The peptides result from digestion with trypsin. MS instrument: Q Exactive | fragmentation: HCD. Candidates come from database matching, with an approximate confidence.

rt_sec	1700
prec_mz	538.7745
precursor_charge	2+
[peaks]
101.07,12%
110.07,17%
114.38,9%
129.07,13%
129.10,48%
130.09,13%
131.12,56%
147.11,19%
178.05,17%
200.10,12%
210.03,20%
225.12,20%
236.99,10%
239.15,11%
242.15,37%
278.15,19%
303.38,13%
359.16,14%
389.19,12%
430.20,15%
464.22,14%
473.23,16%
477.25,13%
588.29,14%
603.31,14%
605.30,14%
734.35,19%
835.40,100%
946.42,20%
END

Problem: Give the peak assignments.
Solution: 147.11 is y1 | 278.15 is y2 | 477.25 is y4 | 605.30 is y5 | 734.35 is y6 | 835.40 is y7 | 242.15 is b2 | 129.10 is y1-H2O | 130.09 is y1-NH3 | 389.19 is y3-NH3 | 588.29 is y5-NH3 | 946.42 is y8-NH3 | 473.23 is y8-H2O²⁺ | 225.12 is b2-NH3 | 200.10 is QA internal | 359.16 is QTE internal | 430.20 is TEQA internal | 101.07 is imm(Q)

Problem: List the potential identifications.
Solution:
1. LQTEQAQMK - very strong

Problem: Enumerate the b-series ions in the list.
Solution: b2.

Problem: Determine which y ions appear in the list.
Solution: y1, y2, y4, y5, y6 and y7.